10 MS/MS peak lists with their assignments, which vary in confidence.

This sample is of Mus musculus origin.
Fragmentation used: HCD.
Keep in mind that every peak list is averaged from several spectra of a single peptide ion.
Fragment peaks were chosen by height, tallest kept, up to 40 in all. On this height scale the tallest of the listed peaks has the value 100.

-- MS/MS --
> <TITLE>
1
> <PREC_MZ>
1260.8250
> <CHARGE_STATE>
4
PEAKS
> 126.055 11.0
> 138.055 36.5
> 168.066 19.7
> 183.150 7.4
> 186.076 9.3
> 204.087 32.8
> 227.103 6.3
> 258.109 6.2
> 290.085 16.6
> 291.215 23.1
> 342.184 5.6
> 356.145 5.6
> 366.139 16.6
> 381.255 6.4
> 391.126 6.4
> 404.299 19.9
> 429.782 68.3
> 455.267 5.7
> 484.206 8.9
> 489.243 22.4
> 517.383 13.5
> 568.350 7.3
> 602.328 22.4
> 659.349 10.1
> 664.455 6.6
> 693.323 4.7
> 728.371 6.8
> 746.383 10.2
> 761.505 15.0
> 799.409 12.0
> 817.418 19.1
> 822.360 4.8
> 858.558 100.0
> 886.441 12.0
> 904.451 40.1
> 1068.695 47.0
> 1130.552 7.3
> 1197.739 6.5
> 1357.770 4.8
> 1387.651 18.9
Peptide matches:
1. [iTRAQ4plex]-AGSEIGSASPEEQPDGSAS[Phospho]PVEMQDEGSEELQETC[Carbamidomethyl]EPLPPFLLK[iTRAQ4plex]	60%
2. [iTRAQ4plex]-AGSEIGSASPEEQPDGS[Phospho]ASPVEMQDEGSEELQETC[Carbamidomethyl]EPLPPFLLK[iTRAQ4plex]	15%
3. [iTRAQ4plex]-AGSEIGSASPEEQPDGSASPVEMQDEGS[Phospho]EELQETC[Carbamidomethyl]EPLPPFLLK[iTRAQ4plex]	15%
The fragments leave the site open.
Source protein: (E3-independent) E2 ubiquitin-conjugating enzyme UBE2O (Ube2o, Q6ZPJ3) | Location: 418-461 | Species: Mus musculus
Fragment ions, taking the likeliest candidate: 227.10: int PE, 258.11: int EQ, 290.09: int C[Carbamidomethyl]E, 291.22: y(1), 342.18: int PPF, 356.15: int PEE, 381.26: y(5)(2+), 391.13: int ETC[Carbamidomethyl], 404.30: y(2), 429.78: y(6)(2+), 455.27: int LPPF, 484.21: int PEEQ, 489.24: b(4), 517.38: y(3), 568.35: int PPFLL, 602.33: b(5), 659.35: b(6), 664.46: y(4), 728.37: b(7)-H2O, 746.38: b(7), 761.51: y(5), 799.41: b(8)-H2O, 817.42: b(8), 858.56: y(6), 886.44: b(9)-H2O, 904.45: b(9), 1068.70: y(8), 1130.55: b(11), 1197.74: y(9), 1357.77: y(10), 1387.65: b(13)

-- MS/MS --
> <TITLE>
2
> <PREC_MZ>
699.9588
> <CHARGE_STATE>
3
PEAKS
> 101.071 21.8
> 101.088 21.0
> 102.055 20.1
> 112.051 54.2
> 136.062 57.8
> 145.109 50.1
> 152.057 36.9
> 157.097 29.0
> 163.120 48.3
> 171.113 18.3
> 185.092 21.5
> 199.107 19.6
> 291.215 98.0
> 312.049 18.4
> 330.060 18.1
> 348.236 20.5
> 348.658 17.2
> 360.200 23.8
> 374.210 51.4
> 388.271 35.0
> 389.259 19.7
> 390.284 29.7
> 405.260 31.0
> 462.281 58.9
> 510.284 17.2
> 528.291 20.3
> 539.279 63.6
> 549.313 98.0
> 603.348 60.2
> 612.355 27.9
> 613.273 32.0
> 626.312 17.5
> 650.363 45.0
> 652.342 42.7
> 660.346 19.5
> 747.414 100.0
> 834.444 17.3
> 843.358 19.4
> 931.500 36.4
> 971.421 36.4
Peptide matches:
1. [iTRAQ4plex]-SQS[Phospho]S[Phospho]DTEQPSPTSGGGK[iTRAQ4plex]	40%
2. [iTRAQ4plex]-SQS[Phospho]SDT[Phospho]EQPSPTSGGGK[iTRAQ4plex]	30%
3. [iTRAQ4plex]-SQSS[Phospho]DT[Phospho]EQPSPTSGGGK[iTRAQ4plex]	25%
The fragments leave the site open.
Source protein: Eukaryotic translation initiation factor 4B (Eif4b, Q8BGD9) | Location: 495-511 | Species: Mus musculus
Fragment ions, taking the likeliest candidate: 101.07: imm(Q), 102.06: imm(E), 145.11: cleaved tag, 291.22: y(1), 348.24: y(2), 360.20: b(2), 374.21: y(7)(2+), 405.26: y(3), 462.28: y(4), 549.31: y(5), 650.36: y(6), 747.41: y(7), 834.44: y(8), 931.50: y(9)

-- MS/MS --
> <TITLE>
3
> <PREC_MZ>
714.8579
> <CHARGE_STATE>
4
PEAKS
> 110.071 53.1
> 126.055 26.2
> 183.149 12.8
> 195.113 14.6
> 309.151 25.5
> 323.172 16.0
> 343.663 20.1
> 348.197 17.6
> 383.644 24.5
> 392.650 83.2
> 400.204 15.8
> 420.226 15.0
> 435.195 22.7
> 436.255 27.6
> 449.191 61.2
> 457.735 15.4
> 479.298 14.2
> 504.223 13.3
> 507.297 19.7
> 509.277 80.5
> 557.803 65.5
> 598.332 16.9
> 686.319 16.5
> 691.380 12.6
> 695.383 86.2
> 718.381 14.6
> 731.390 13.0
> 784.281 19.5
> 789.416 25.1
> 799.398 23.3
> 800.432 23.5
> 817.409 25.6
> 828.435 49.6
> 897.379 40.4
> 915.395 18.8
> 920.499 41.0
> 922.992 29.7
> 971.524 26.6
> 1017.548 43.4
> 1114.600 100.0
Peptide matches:
1. [iTRAQ4plex]-RC[Carbamidomethyl]S[Phospho]SSLPPIQAPSHPPPQPPTQPR	45%
2. [iTRAQ4plex]-RC[Carbamidomethyl]SS[Phospho]SLPPIQAPSHPPPQPPTQPR	45%
The fragments leave the site open.
Source protein: Rho GTPase-activating protein 17 (Arhgap17, Q3UIA2) | Location: 696-719 | Species: Mus musculus
Fragment ions, taking the likeliest candidate: 110.07: imm(H), 195.11: int PP, 309.15: b(4)-H3PO4(2+), 323.17: int PPQ, 348.20: y(6)(2+), 392.65: b(5)-H2O(2+), 420.23: int PPPQ, 436.26: int PPIQ, 449.19: b(6)-H2O(2+), 457.74: b(7)-H3PO4(2+), 507.30: int PPIQA, 509.28: y(9)(2+), 557.80: y(10)(2+), 598.33: y(5), 695.38: y(6), 718.38: y(13)(2+), 784.28: b(5)-H2O, 799.40: y(22)(3+), 817.41: b(6)-H3PO4, 897.38: b(6)-H2O, 915.40: b(6), 920.50: y(8), 922.99: y(17)(2+), 971.52: y(18)(2+), 1017.55: y(9), 1114.60: y(10)

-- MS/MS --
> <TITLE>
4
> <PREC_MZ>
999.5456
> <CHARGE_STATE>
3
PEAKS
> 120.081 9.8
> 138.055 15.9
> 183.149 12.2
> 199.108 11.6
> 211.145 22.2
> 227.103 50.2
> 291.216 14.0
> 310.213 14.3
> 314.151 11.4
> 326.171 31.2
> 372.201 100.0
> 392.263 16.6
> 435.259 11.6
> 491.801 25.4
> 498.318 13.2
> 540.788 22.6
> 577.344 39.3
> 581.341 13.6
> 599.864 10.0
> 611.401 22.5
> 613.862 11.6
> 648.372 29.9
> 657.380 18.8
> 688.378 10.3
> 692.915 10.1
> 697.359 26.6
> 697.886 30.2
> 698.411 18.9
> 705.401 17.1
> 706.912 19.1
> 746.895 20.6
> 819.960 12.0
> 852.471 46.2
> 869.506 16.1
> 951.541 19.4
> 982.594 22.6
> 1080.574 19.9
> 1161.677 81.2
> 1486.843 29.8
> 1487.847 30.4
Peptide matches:
1. [iTRAQ4plex]-TGS[Phospho]PGAK[iTRAQ4plex]IPFSVPEVPLVFQGQTK[iTRAQ4plex]	90%
2. [iTRAQ4plex]-T[Phospho]GSPGAK[iTRAQ4plex]IPFSVPEVPLVFQGQTK[iTRAQ4plex]	5%
The fragments leave the site open.
Mods: an iTRAQ 4-plex tag on the N-terminus, phosphorylation on S3, an iTRAQ 4-plex tag on K7 and an iTRAQ 4-plex tag on K24 | Source protein: Interferon-induced 35 kDa protein homolog (Ifi35, Q9D8C4) | Location: 34-57 | Species: Mus musculus | Order not fixed by the main ion series: T1-I8, P9-V12, P13-V15, P16-L17, G21-Q22
Fragment ions, taking the likeliest candidate: 120.08: imm(F), 183.15: int IP-CO, 199.11: int PE-CO, 211.15: int IP, 227.10: int PE, 291.22: y(1), 310.21: int VPL, 314.15: int QGQ, 326.17: int VPE, 372.20: b(3)-H3PO4, 392.26: y(2), 435.26: b(7)-H3PO4(2+), 491.80: b(8)-H3PO4(2+), 498.32: int PGAK[iTRAQ4plex], 540.79: b(8)(2+), 577.34: y(4), 581.34: y(9)(2+), 611.40: int PGAK[iTRAQ4plex]I, 613.86: b(10)-H3PO4(2+), 657.38: b(11)-H3PO4(2+), 688.38: y(5)-NH3, 697.36: b(11)-H2O(2+), 705.40: y(5), 706.91: b(12)-H3PO4(2+), 746.90: b(12)-H2O(2+), 819.96: b(14)-H3PO4(2+), 852.47: y(6), 869.51: b(7)-H3PO4, 951.54: y(7), 982.59: b(8)-H3PO4, 1080.57: b(8), 1161.68: y(9), 1486.84: y(12), 1487.85: y(12)+i

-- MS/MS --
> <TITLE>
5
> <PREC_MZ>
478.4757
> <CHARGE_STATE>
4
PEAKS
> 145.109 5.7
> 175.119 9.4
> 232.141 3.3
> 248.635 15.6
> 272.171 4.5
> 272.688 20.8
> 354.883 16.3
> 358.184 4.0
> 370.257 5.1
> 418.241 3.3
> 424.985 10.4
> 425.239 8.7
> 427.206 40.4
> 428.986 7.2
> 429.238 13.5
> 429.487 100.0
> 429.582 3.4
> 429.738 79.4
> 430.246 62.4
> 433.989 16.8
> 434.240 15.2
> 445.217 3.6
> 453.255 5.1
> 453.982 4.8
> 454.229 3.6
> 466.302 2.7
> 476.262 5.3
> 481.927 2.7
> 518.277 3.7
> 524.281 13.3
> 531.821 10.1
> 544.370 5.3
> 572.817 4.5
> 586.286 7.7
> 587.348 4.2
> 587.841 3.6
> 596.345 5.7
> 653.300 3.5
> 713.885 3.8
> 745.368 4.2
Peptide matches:
1. [iTRAQ4plex]-SGS[Phospho]S[Phospho]PEMK[iTRAQ4plex]DK[iTRAQ4plex]PR	85%
2. [iTRAQ4plex]-S[Phospho]GSS[Phospho]PEMK[iTRAQ4plex]DK[iTRAQ4plex]PR	10%
The fragments leave the site open.
Mods: an iTRAQ 4-plex tag on the N-terminus, phosphorylation on S3, phosphorylation on S4, an iTRAQ 4-plex tag on K8 and an iTRAQ 4-plex tag on K10 | Source protein: Serine/arginine repetitive matrix protein 2 (Srrm2, Q8BTI8) | Location: 1554-1565 | Species: Mus musculus | Order not fixed by the main ion series: G2-S4, K8-D9
Fragment ions, taking the likeliest candidate: 145.11: cleaved tag, 175.12: y(1), 232.14: b(1), 272.17: y(2), 272.69: y(3)(2+), 354.88: y(6)(3+), 358.18: b(3)-H3PO4, 430.25: y(8)(3+), 453.98: prec-H3PO4(4+), 454.23: prec-H3PO4(4+)+i, 466.30: y(5)(2+), 531.82: y(6)(2+), 544.37: y(3), 596.35: y(7)(2+), 745.37: int PEMK[iTRAQ4plex]D

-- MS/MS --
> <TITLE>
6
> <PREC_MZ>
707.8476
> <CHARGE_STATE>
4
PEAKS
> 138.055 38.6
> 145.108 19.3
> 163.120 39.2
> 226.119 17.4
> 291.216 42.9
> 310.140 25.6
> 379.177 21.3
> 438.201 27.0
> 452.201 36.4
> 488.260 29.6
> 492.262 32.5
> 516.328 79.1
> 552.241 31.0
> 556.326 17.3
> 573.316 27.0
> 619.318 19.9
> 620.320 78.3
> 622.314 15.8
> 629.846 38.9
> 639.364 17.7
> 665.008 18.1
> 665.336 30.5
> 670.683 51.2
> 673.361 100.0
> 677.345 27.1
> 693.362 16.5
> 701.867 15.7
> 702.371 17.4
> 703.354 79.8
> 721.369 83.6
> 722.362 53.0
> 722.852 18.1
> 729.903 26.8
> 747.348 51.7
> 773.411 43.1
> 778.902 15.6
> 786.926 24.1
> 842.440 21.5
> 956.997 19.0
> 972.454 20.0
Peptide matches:
1. [iTRAQ4plex]-SM[Oxidation]LQTPPDQNLSGSK[iTRAQ4plex]S[Phospho]PC[Carbamidomethyl]PQK[iTRAQ4plex]	95%
Mods: an iTRAQ 4-plex tag on the N-terminus, oxidation on M2, an iTRAQ 4-plex tag on K15, phosphorylation on S16, carbamidomethylation on C18 and an iTRAQ 4-plex tag on K21 | Source protein: Serine/arginine repetitive matrix protein 2 (Srrm2, Q8BTI8) | Location: 969-989 | Species: Mus musculus | Order not fixed by the main ion series: S1-M2, P6-S16, P17-C18, P19-Q20
Fragment ions: 145.11: cleaved tag, 226.12: int PQ, 291.22: y(1), 310.14: int PPD, 379.18: b(2), 438.20: int PPDQ, 492.26: b(3), 516.33: y(3), 552.24: int PPDQN, 556.33: b(4)-CH4SO, 620.32: b(4), 629.85: y(9)-H3PO4(2+), 665.34: int PPDQNL, 673.36: y(10)-H3PO4(2+), 721.37: b(5), 722.36: b(5)+i, 729.90: y(11)-H3PO4(2+), 773.41: y(5), 786.93: y(12)-H3PO4(2+), 842.44: y(6)-H3PO4, 957.00: y(15)-H3PO4(2+)

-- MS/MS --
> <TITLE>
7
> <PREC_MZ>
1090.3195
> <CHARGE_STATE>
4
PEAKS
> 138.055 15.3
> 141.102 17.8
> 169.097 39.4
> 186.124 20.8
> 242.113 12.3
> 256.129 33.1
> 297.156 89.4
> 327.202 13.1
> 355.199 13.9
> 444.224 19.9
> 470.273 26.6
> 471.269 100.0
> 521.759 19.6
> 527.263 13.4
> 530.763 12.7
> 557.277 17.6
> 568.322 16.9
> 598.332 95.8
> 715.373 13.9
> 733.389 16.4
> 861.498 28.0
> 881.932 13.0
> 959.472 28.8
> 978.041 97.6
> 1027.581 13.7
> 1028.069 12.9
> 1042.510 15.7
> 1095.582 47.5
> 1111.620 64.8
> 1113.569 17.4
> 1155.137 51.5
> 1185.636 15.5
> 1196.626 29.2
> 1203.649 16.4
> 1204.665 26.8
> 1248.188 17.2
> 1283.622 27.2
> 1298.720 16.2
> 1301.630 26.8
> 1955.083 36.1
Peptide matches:
1. [iTRAQ4plex]-VSAS[Phospho]PPPVTASTPAQFTSVSPAVPEFLK[iTRAQ4plex]TPLTADQPPTR	75%
2. [iTRAQ4plex]-VS[Phospho]ASPPPVTASTPAQFTSVSPAVPEFLK[iTRAQ4plex]TPLTADQPPTR	10%
The fragments leave the site open.
Source protein: Myocardin-related transcription factor B (Mrtfb, P59759) | Location: 206-244 | Species: Mus musculus
Fragment ions, taking the likeliest candidate: 141.10: int PA-CO, 169.10: int PA, 256.13: int SPA, 297.16: int PAQ, 355.20: int VSPA, 444.22: int PAQF, 470.27: y(4), 471.27: b(4)-H3PO4, 568.32: b(5)-H3PO4, 598.33: y(5), 861.50: b(8)-H3PO4, 959.47: b(8), 978.04: y(16)(2+), 1027.58: y(17)(2+), 1028.07: y(17)(2+)+i, 1042.51: b(9)-H2O, 1095.58: y(10), 1111.62: y(19)(2+), 1155.14: y(20)(2+), 1196.63: y(11), 1204.67: y(21)(2+), 1248.19: y(22)(2+), 1298.72: y(23)(2+), 1301.63: b(12)-H2O, 1955.08: y(16)

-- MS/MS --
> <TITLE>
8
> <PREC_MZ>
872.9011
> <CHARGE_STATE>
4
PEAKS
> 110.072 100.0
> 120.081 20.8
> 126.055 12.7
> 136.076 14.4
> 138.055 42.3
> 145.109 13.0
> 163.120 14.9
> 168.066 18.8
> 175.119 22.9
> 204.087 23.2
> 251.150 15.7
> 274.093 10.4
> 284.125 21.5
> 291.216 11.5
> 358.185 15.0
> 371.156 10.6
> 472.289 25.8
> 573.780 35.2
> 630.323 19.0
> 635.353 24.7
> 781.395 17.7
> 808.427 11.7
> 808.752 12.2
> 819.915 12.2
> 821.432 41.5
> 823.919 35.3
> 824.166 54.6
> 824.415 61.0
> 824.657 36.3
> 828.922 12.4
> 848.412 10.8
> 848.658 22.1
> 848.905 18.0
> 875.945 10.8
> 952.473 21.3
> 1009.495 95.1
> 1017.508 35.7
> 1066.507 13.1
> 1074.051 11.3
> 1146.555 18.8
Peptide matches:
1. [iTRAQ4plex]-SGS[Phospho]TDS[Phospho]LNPRPQTTISPADLHGMWYPTVR	20%
2. [iTRAQ4plex]-SGS[Phospho]TDSLNPRPQTTIS[Phospho]PADLHGMWYPTVR	15%
3. [iTRAQ4plex]-S[Phospho]GSTDS[Phospho]LNPRPQTTISPADLHGMWYPTVR	10%
4. [iTRAQ4plex]-SGS[Phospho]T[Phospho]DSLNPRPQTTISPADLHGMWYPTVR	10%
The fragments leave the site open.
Fragment ions, taking the likeliest candidate: 110.07: imm(H), 136.08: imm(Y), 145.11: cleaved tag, 175.12: y(1), 251.15: int LH, 284.13: int PAD, 358.19: b(3)-H3PO4, 371.16: int SPAD, 472.29: y(4), 573.78: y(9)(2+), 630.32: y(10)(2+), 635.35: y(5), 821.43: y(6), 848.41: prec-H3PO4(4+), 848.66: prec-H3PO4(4+)+i, 848.91: prec-H3PO4(4+)+2i, 952.47: y(7), 1009.50: y(8), 1146.56: y(9)

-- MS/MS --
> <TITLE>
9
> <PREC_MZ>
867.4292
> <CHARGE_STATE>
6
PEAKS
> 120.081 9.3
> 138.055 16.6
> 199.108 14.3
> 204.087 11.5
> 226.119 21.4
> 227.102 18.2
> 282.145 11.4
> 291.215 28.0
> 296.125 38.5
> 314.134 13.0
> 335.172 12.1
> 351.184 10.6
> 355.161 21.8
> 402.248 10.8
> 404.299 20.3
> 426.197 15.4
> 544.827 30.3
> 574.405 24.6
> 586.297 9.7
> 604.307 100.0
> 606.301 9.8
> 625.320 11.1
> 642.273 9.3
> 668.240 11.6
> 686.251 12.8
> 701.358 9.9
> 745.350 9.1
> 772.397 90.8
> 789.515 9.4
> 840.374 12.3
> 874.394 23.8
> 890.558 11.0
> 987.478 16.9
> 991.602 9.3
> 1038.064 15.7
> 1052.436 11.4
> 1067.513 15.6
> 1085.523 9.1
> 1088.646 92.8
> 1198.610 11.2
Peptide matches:
1. [iTRAQ4plex]-ASVSDPAPESLPTPQEASEPPASPSS[Phospho]PLSSPPSFSTQEIPTTSQGLLK[iTRAQ4plex]	20%
2. [iTRAQ4plex]-ASVSDPAPESLPTPQEASEPPAS[Phospho]PSSPLSSPPSFSTQEIPTTSQGLLK[iTRAQ4plex]	20%
3. [iTRAQ4plex]-ASVSDPAPESLPTPQEASEPPASPSSPLSS[Phospho]PPSFSTQEIPTTSQGLLK[iTRAQ4plex]	15%
4. [iTRAQ4plex]-ASVSDPAPESLPT[Phospho]PQEASEPPASPSSPLSSPPSFSTQEIPTTSQGLLK[iTRAQ4plex]	15%
The fragments leave the site open.
Fragment ions, taking the likeliest candidate: 120.08: imm(F), 199.11: int PT, 226.12: int PQ, 227.10: int PE, 282.15: int SPP, 291.22: y(1), 296.13: int PES-H2O, 314.13: int PES, 355.16: int PQE, 402.25: b(3), 404.30: y(2), 426.20: int PQEA, 544.83: y(9)(2+), 574.41: y(4), 586.30: b(5)-H2O, 604.31: b(5), 625.32: int PESLPT, 642.27: int PQEASE, 701.36: b(6), 772.40: b(7), 1038.06: y(18)(2+), 1067.51: b(10)-H2O, 1085.52: b(10), 1088.65: y(9), 1198.61: b(11)

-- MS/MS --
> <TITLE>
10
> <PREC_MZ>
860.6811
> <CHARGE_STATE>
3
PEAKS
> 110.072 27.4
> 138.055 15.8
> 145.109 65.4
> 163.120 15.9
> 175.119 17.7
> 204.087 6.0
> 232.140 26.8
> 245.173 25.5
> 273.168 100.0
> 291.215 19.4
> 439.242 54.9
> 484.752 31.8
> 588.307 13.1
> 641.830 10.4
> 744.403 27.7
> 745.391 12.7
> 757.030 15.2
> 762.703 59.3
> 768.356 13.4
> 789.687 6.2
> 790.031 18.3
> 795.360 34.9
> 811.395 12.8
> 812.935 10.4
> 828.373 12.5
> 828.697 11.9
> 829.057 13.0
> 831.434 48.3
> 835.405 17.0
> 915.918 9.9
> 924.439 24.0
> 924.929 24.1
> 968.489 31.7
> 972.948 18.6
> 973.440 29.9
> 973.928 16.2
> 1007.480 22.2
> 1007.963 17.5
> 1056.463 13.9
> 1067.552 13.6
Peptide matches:
1. [iTRAQ4plex]-QPS[Phospho]PS[Phospho]QSS[Phospho]DSQVHSGVQVEGR	30%
2. [iTRAQ4plex]-QPS[Phospho]PSQS[Phospho]S[Phospho]DSQVHSGVQVEGR	30%
3. [iTRAQ4plex]-QPS[Phospho]PS[Phospho]QS[Phospho]SDSQVHSGVQVEGR	30%
The fragments leave the site open.
Fragment ions, taking the likeliest candidate: 110.07: imm(H), 145.11: cleaved tag, 175.12: y(1), 232.14: y(2), 245.17: a(1), 273.17: b(1), 439.24: b(3)-H3PO4, 484.75: y(9)(2+), 588.31: y(5), 641.83: y(12)(2+), 744.40: y(7), 831.43: y(8), 968.49: y(9), 973.44: y(18)-H3PO4(2+), 973.93: y(18)-H3PO4(2+)+i, 1067.55: y(10)